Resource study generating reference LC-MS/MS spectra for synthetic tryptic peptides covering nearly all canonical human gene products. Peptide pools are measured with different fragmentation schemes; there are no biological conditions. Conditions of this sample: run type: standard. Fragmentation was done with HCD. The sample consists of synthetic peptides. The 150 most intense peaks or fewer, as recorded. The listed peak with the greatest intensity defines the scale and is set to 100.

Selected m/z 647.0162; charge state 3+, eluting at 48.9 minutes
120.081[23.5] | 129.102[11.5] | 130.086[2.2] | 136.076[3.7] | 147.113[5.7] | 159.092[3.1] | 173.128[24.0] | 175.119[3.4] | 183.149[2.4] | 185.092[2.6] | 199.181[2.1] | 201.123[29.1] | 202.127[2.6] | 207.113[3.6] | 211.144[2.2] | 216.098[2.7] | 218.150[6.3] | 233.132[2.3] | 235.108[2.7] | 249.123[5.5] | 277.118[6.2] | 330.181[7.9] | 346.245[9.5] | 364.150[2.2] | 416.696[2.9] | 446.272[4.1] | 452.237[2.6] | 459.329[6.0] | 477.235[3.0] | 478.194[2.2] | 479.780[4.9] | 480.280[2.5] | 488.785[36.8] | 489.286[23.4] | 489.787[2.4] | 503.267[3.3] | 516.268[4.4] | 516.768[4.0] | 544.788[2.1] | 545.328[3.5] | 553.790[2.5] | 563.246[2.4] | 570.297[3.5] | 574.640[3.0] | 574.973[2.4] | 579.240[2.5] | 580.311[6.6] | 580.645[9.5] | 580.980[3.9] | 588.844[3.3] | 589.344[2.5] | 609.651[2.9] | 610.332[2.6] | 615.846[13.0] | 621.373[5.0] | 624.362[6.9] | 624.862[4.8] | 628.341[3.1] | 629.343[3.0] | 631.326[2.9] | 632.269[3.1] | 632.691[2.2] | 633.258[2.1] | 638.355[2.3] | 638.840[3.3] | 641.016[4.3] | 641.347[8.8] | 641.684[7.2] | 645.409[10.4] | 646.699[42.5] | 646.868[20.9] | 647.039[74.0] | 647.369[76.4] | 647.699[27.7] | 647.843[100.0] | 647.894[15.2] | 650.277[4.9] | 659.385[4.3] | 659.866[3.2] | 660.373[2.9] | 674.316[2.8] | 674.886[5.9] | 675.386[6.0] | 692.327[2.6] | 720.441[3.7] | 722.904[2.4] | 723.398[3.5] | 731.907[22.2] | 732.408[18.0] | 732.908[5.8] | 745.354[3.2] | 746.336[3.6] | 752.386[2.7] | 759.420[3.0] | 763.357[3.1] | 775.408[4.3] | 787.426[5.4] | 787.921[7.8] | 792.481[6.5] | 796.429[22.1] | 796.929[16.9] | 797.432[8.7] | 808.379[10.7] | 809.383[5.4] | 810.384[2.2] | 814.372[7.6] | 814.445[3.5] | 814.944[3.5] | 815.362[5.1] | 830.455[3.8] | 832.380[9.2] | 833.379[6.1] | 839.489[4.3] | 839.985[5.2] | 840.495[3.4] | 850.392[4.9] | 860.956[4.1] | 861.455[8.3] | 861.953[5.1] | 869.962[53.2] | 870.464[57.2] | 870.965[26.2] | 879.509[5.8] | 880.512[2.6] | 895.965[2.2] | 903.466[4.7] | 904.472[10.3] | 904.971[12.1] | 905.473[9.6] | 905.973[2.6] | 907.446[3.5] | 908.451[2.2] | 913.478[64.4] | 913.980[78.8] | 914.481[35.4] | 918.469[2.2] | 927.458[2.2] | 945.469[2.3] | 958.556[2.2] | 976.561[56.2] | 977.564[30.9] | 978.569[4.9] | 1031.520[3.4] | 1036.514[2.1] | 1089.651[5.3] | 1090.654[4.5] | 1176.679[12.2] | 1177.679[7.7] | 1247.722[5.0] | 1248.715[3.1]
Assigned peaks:
120.08	imm F
129.10	y1-H2O
130.09	y1-NH3
147.11	y1
159.09	imm W
173.13	a2
183.15	LP-CO internal
185.09	PS internal
201.12	b2
202.13	b2 isotope
207.11	SF-CO internal
211.14	LP internal
216.10	NT internal
218.15	y2
235.11	SF internal
249.12	FE-CO internal
277.12	FE internal
330.18	b3-H2O
346.25	y3
364.15	SFE internal
459.33	y4
477.24	b4
478.19	SFEN internal
479.78	y8-H2O 2+
480.28	y8-H2O 2+ isotope
488.79	y8 2+
489.29	y8 2+ isotope
489.79	y8 2+ 2nd isotope
545.33	y9 2+
580.31	y15 3+
580.65	y15 3+ isotope
580.98	y15 3+ 2nd isotope
588.84	y10 2+
589.34	y10 2+ isotope
615.85	y11-NH3 2+
624.36	y11 2+
624.86	y11 2+ isotope
631.33	PSFWI internal
641.02	parent-H2O 3+
641.35	parent-NH3 3+
641.68	parent-NH3 3+ isotope
645.41	y5
674.32	b6-H2O
674.89	y12 2+
675.39	y12 2+ isotope
692.33	b6
722.90	y13-H2O 2+
723.40	y13-NH3 2+
731.91	y13 2+
732.41	y13 2+ isotope
732.91	y13 2+ 2nd isotope
745.35	b7-H2O
746.34	b7-NH3
759.42	PSFWIK internal
763.36	b7
787.43	y14-H2O 2+
787.92	y14-NH3 2+
792.48	y6
796.43	y14 2+
796.93	y14 2+ isotope
797.43	y14 2+ 2nd isotope
832.38	b8-H2O
833.38	b8-H2O isotope
850.39	b8
860.96	y15-H2O 2+
861.46	b15 2+
861.95	b15 2+ isotope
869.96	y15 2+
870.46	y15 2+ isotope
870.97	y15 2+ 2nd isotope
879.51	y7
880.51	y7 isotope
904.47	y16-H2O 2+
904.97	y16-H2O 2+ isotope
905.47	y16-H2O 2+ 2nd isotope
905.97	y16-H2O 2+ 3rd isotope
913.48	y16 2+
913.98	y16 2+ isotope
914.48	y16 2+ 2nd isotope
945.47	b9-H2O
958.56	y8-H2O
976.56	y8
977.56	y8 isotope
978.57	y8 2nd isotope
1089.65	y9
1090.65	y9 isotope
1176.68	y10
1177.68	y10 isotope
1247.72	y11
1248.72	y11 isotope
Best hit: ISFENTASLPSFWIKAK (99%)
Mods: none
Elemental formula: C92H139N21O25
Precursor mass error: +0.9 ppm
Explained intensity: 65%
Observed mass: 1938.027 Da
Residues the ladder does not order: none